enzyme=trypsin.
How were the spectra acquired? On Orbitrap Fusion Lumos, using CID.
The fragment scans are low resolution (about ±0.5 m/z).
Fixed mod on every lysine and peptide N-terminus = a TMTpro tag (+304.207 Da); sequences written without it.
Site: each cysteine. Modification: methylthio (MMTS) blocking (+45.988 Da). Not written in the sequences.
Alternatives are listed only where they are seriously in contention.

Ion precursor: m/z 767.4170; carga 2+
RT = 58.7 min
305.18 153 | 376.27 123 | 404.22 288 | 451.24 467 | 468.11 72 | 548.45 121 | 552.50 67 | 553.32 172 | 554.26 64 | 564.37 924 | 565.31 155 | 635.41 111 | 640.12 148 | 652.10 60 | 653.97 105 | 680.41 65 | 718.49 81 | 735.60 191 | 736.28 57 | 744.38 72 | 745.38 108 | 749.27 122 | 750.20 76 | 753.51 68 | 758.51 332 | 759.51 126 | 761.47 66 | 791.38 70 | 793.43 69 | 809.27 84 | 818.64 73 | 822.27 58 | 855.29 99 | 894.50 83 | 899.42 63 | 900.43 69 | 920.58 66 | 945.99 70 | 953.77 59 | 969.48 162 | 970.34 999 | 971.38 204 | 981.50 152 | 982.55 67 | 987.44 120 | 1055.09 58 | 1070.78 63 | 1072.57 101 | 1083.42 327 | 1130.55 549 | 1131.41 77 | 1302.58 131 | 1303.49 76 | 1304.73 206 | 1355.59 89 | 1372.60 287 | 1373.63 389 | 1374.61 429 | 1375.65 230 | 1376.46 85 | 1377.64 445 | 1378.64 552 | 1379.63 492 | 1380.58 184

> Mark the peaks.
376.27 (a1+), 404.22 (b1+), 451.24 (y1+), 553.32 (b2+), 554.26 (b2+ 13C), 564.37 (y2+), 565.31 (y2+ 13C), 640.12 (b3+), 758.51 (prec-H2O++), 793.43 (y4+), 855.29 (b5+), 894.50 (y5+), 970.34 (b6+), 971.38 (b6+ 13C), 981.50 (y6+), 982.55 (y6+ 13C), 1083.42 (b7+), 1130.55 (y7+), 1131.41 (y7+ 13C)

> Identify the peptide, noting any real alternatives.
#1 VCSTNDLK, probability 99%

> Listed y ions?
y1, y2, y4, y5, y6 and y7.

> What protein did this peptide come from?
Poly [ADP-ribose] polymerase 1 (PARP1, P09874), residues 255 to 262.

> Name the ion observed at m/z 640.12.
The signal at m/z 640.12 corresponds to b3+, namely the first 3 residues (VCS), charge 1+.